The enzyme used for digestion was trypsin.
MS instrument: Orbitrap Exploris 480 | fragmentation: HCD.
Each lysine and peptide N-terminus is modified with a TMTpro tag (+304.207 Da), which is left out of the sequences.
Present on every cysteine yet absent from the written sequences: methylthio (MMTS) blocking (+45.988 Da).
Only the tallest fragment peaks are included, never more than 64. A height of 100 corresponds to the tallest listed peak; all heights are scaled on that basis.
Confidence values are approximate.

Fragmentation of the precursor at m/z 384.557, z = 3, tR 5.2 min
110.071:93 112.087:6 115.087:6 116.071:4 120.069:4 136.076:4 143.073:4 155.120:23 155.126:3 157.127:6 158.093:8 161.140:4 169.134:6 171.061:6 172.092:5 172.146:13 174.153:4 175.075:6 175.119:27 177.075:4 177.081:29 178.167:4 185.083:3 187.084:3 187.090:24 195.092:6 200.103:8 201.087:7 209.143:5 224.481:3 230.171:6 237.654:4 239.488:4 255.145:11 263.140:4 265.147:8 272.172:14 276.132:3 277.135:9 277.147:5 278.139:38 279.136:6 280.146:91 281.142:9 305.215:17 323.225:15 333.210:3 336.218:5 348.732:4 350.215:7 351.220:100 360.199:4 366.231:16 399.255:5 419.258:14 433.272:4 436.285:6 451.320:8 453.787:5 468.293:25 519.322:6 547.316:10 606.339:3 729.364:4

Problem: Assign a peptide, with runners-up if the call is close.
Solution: NQHPVPR, probable, 95%

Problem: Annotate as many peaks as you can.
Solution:
H immonium 110.071
y1 175.119
y4 468.293
cleaved tag 305.215
y2 272.172
b1 419.258
y2-NH3 255.145
b2 547.316
y1-NH3 158.093
a2 519.322
R-NH3 immonium 112.087

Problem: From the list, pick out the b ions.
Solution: b1 and b2.

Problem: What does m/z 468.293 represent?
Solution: m/z 468.293, ion y4, the last 4 residues (PVPR), charge 1+.

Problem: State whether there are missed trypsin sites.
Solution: No missed cleavages.